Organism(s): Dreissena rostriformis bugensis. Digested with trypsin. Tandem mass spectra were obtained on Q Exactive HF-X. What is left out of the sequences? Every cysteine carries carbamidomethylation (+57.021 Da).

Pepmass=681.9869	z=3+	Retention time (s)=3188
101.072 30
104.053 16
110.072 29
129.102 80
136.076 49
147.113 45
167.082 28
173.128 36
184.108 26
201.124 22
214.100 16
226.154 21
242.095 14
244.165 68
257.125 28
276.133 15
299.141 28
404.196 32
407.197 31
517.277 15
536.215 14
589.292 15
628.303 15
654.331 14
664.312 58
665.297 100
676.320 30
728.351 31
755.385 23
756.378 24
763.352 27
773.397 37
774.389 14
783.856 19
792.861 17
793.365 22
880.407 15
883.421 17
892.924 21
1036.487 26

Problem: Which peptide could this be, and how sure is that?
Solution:
1. QMSIEAEEDKQTHLCPK - 0.99

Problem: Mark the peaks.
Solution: a_1 101.07; imm(M) 104.05; imm(H) 110.07; y_1-H2O 129.10; y_1 147.11; y_2-H2O 226.15; b_2-H2O 242.10; y_2 244.17; y_3 404.20; y_4 517.28; y_10(2+) 628.30; y_5 654.33; p-NH3(3+) 676.32; y_12(2+) 728.35; y_6 755.39; y_13-H2O(2+) 783.86; y_13(2+) 792.86; y_13(2+) isotope 793.37; y_15(2+) 892.92

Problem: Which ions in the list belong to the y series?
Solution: y1, y2, y3, y4, y5, y6, y10, y12, y13 and y15.